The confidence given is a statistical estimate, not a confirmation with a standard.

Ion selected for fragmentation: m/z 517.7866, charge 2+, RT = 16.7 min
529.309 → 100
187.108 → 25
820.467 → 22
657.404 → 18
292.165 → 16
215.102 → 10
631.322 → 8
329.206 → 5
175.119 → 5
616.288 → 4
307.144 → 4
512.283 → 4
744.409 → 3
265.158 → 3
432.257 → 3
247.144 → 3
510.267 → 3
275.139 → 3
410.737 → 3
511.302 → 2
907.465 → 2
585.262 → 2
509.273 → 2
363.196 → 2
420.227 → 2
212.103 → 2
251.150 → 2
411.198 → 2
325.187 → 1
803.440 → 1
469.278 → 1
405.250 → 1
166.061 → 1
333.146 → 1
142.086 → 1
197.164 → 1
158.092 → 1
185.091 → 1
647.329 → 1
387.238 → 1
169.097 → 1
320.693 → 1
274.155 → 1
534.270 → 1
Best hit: DVYKPSLGR
Confidence: 0.99
Mods: none | Theoretical neutral mass: 1033.5556 Da | Error: +2.9 ppm | Explained intensity: 80% | Cleavages seen: 5 of 8 | Termini: one end was not made by the enzyme | Stretches of unproven order: D1-V2, S6-G8
Annotated peaks: 175.119 y1 | 432.257 y4 | 529.309 y5 | 265.158 y5²⁺ | 657.404 y6 | 329.206 y6²⁺ | 820.467 y7 | 410.737 y7²⁺ | 215.102 b2 | 158.092 y1-NH3 | 511.302 y5-H2O | 512.283 y5-NH3 | 320.693 y6-NH3²⁺ | 187.108 a2 | 509.273 parent-NH3²⁺ | 185.091 int PS | 292.165 int YK

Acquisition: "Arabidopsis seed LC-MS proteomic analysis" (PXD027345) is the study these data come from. This one is from Arabidopsis thaliana. Sample details: strain: Columbia-0; material: germinating seeds; genotype: wild type; extract: total protein, chloroform/methanol precipitation, tryptic digest. The protein sample was treated with trypsin for digestion. Data were collected with HCD fragmentation on Q Exactive HF.